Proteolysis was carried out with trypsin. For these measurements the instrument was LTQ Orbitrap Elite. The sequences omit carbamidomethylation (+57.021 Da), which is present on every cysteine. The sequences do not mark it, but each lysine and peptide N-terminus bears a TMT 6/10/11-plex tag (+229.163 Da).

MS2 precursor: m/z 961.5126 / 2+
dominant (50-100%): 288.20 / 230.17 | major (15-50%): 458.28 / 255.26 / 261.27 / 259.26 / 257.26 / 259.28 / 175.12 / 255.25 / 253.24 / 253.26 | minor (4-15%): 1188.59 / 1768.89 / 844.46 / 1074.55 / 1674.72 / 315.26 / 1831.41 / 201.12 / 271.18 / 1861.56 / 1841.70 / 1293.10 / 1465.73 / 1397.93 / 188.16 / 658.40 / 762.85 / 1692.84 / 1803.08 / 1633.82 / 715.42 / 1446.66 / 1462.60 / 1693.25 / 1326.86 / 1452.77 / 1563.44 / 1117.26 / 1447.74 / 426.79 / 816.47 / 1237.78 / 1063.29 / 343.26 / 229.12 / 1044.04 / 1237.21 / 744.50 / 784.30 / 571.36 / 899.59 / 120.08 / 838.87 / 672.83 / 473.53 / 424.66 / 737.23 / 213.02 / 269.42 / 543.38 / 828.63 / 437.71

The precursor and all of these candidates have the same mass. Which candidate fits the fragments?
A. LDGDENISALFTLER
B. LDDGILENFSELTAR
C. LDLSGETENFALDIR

Answer: C
Totals of matched b and y ions: 3 for A, 3 for B and 10 for C.

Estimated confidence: 90%
Peak annotations:
- imm. F, 120.08
- y1, 175.12
- whole tag, 230.17
- y2-17, 271.18
- y2, 288.20
- a1, 315.26
- b1, 343.26
- b2, 458.28
- a3, 543.38
- b3, 571.36
- b4, 658.40
- b5, 715.42
- a6, 816.47
- b6, 844.46
- b8, 1074.55
- b9, 1188.59